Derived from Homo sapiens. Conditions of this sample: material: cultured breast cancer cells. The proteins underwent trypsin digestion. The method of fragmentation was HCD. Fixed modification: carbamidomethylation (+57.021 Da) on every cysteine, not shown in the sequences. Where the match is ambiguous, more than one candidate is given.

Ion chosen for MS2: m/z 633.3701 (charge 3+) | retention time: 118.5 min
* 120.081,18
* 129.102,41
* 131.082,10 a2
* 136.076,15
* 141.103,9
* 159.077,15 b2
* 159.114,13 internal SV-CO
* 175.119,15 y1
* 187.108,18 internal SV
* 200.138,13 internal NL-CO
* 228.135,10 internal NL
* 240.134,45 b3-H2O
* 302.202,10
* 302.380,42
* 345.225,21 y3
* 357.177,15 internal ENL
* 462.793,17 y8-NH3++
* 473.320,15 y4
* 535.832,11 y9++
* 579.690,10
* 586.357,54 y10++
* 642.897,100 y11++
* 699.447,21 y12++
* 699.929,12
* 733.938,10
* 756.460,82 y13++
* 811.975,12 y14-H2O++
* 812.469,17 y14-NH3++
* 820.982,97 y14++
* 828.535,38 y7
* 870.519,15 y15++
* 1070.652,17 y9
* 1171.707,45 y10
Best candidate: ASVENLLTEIEILKGIR
Certainty: 99%
Mods: none | Chemical formula: C84H148N22O27 | Share of listed intensity explained: 81% | Backbone bonds with an ion: 11 of 16 | Species: Homo sapiens | Precursor neutral mass: 1897.088 Da | Stretches of unproven order: A1-S2, E9-I10, E11-L13, G15-I16